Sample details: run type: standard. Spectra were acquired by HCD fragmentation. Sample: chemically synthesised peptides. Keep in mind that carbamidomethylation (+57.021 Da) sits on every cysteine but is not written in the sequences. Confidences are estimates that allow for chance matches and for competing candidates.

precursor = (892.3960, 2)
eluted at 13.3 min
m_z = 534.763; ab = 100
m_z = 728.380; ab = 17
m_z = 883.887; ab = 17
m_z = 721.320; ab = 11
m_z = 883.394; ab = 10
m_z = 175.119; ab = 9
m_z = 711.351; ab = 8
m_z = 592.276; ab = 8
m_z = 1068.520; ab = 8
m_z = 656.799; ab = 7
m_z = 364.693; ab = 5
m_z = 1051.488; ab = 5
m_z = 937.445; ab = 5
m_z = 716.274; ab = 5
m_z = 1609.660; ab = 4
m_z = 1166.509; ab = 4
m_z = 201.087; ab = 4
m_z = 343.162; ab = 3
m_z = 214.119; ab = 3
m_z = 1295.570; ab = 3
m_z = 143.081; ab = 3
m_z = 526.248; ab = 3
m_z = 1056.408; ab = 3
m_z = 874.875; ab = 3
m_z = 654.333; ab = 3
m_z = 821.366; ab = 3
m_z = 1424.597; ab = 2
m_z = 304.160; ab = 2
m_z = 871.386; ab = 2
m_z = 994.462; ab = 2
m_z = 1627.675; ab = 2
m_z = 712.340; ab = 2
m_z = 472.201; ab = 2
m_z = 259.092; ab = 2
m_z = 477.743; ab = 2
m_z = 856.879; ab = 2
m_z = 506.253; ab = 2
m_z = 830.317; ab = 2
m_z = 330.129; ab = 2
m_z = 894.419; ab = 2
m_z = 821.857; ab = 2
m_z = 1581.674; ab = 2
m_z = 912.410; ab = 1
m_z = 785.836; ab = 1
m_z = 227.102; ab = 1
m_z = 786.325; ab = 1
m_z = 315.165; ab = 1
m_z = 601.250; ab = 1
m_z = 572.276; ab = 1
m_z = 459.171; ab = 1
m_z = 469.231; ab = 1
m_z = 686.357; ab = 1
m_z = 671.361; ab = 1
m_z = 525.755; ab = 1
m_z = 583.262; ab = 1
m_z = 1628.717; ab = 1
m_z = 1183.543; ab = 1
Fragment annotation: 175.12 y1 | 304.16 y2 | 671.36 y5 | 728.38 y6 | 477.74 y8++ | 506.25 y9++ | 1068.52 y10 | 534.76 y10++ | 1183.54 y11 | 592.28 y11++ | 656.80 y12++ | 721.32 y13++ | 785.84 y14++ | 821.37 y15++ | 856.88 y16++ | 143.08 b2 | 214.12 b3 | 343.16 b4 | 472.20 b5 | 601.25 b6 | 716.27 b7 | 830.32 b9 | 1056.41 b11 | 1609.66 b16 | 654.33 y5-NH3 | 711.35 y6-NH3 | 937.45 y8-NH3 | 469.23 y8-NH3++ | 994.46 y9-NH3 | 1051.49 y10-NH3 | 525.76 y10-H2O++ | 526.25 y10-NH3++ | 1166.51 y11-NH3 | 1295.57 y12-NH3 | 1424.60 y13-NH3 | 315.17 a4 | 1581.67 a16 | 883.39 precursor-H2O++ | 883.89 precursor-NH3++ | 201.09 int AE | 227.10 int PE | 259.09 int EE | 330.13 int AEE | 459.17 int AEEE
Sequence: AAAEEEDGGPEGPNRER
Confidence: 99%
Molecular formula: C70H110N24O31 | Error: +0.3 ppm | Cleavages seen: 13 of 16 | Neutral mass: 1782.777 Da | Order not shown by the fragments: P10-E11, P13-R15